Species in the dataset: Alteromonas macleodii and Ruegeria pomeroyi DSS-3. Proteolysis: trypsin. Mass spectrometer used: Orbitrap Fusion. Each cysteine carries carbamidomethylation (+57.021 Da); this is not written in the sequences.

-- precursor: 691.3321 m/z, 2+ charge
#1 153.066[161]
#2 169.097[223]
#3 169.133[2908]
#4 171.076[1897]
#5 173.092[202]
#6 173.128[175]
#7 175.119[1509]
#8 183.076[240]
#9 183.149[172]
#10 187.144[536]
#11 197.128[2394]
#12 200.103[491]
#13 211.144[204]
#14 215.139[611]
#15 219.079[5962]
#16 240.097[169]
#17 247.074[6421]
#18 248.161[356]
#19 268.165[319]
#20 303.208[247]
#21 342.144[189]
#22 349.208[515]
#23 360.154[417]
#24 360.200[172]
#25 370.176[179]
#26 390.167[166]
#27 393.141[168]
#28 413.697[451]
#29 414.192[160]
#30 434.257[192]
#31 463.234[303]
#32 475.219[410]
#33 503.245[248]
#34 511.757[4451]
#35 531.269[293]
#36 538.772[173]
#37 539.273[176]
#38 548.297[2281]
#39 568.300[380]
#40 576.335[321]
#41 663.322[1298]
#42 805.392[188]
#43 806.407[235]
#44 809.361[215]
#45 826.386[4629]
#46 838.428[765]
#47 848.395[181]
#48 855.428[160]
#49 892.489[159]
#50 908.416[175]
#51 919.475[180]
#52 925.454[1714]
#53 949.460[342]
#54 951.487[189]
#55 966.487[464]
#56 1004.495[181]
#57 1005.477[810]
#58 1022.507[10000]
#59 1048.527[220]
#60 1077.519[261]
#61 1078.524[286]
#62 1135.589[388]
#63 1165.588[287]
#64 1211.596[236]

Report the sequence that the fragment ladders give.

The precursor's neutral mass is 1380.650 Da, given m/z 691.3321 and charge 2+.

y series from the C-terminal end, starting value H2O + H+ (19.018):
y1 175.119: +156.101 = R
y3 434.257: +259.138 = possibly K + M (order not shown)
y4 548.297: +114.040 = N
y5 663.322: +115.025 = D
y6 826.386: +163.064 = Y
y7 925.454: +99.068 = V
y8 1022.507: +97.053 = P
y9 1135.589: +113.082 = L/I
The gap from the last y ion to the whole peptide (MH+) is 246.07, which corresponds to possibly D + M (order not shown)

b fragments, read from the N-terminus, starting with one proton (1.007):
b2 247.074: +246.067 = possibly D + M (order not shown)
b3 360.154: +113.080 = L/I

That gives [gap 246.067]LPVYDN[gap 259.138]R; these steps do not settle the rest. Read L as L or I.

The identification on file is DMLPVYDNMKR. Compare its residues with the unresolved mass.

DM accounts for the 246.067 gap (calc. 246.067).
MK accounts for the 259.138 gap (calc. 259.135).
Whole peptide: calculated 1380.653 Da, measured 1380.650.

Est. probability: 99%
Peaks accounted for: 1022.507: y8 | 247.074: b2 | 219.079: a2 | 826.386: y6 | 511.757: y8^2 | 169.133: PV-CO internal | 197.128: PV internal | 548.297: y4 | 925.454: y7 | 175.119: y1 | 663.322: y5 | 1005.477: y8-NH3 | 413.697: y6^2 | 360.154: b3 | 475.219: PVYD internal | 1135.589: y9 | 568.300: y9^2 | 463.234: y7^2 | 531.269: y4-NH3 | 503.245: y8-NH3^2 | 809.361: y6-NH3 | 211.144: LP internal | 434.257: y3 | 342.144: b3-H2O | 1004.495: y8-H2O | 183.149: LP-CO internal | 393.141: YDN internal
Further peaks fit a co-eluting peptide: LTAQQFDNLTTK (2+, m/z 690.36): 215.139: b2 | 248.161: y2 | 349.208: y3 | 576.335: y5 | 838.428: y7 | 966.487: y8 | 1165.588: y10